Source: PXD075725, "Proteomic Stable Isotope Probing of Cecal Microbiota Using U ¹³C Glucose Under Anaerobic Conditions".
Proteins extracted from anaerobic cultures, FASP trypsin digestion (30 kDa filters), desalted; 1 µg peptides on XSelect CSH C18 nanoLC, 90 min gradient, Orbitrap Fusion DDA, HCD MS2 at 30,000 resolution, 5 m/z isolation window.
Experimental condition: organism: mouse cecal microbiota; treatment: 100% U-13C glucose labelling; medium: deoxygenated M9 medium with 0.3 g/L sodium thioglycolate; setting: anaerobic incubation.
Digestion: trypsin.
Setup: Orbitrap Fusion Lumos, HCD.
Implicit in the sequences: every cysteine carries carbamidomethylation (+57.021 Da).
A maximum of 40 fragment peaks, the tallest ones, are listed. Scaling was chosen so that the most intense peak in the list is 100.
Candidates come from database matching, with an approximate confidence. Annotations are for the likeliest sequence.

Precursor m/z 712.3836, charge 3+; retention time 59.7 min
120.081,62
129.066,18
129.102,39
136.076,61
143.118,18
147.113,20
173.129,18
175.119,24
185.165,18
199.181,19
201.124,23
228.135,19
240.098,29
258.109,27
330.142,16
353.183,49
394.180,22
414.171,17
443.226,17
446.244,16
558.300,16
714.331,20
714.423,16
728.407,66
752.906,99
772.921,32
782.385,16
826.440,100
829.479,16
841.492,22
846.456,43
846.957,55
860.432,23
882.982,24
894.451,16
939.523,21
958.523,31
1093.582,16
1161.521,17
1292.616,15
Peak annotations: imm. F at 120.081 | imm. Y at 136.076 | y1 at 175.119 | b2-H2O at 240.098 | b2 at 258.109 | b3-H2O at 353.183 | y12^2+ at 752.906 | y13^2+ at 826.440 | y14^2+ at 882.982 | y15^2+ at 939.523
Proposed sequence: EQLIFPEIEYDKIDKVR, probability 45% or EQIIFPEIEYDKIDKVR, probability 45%
Precursor neutral mass: 2134.129 Da